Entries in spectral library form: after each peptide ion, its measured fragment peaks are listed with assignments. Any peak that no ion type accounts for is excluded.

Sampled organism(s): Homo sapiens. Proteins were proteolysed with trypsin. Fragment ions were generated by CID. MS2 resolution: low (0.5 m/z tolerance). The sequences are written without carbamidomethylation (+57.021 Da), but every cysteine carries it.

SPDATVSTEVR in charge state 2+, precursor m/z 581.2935
274.3 [134] <y2>;
300.3 [123] <b3>;
371.3 [130] <b4>;
454.3 [90] <b5-H2O>;
472.3 [128] <b5>;
504.4 [145] <y4>;
543.4 [79] <a6>;
553.4 [314] <b6-H2O>;
554.5 [139] <b6-H2O isotope>;
571.6 [611] <b6>;
572.5 [999] <p-H2O^2+>;
591.4 [639] <y5>;
592.5 [132] <y5 isotope>;
690.5 [577] <y6>;
691.6 [133] <y6 isotope>;
731.6 [195] <a8>;
791.6 [567] <y7>;
792.6 [141] <y7 isotope>;
862.7 [160] <y8>;
977.7 [160] <y9>
Reliability: very strong, 99%